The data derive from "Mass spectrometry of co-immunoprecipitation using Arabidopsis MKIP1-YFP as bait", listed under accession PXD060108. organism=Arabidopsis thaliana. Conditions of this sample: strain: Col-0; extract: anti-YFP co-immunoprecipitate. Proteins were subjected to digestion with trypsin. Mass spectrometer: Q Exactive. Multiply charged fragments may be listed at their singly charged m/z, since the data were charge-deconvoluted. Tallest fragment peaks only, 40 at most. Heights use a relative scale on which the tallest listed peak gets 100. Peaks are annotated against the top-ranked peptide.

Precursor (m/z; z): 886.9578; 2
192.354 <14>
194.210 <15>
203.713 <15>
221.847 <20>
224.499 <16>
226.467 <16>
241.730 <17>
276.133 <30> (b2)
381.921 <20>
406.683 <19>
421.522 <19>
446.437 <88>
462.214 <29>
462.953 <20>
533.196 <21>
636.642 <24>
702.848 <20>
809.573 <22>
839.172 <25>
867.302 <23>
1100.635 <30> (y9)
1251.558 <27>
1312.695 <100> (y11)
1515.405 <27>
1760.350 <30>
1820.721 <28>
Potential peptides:
1) FQANPDQWVASIQLR - 0.60
2) something unlisted - 0.40
Measured neutral mass: 1771.901 Da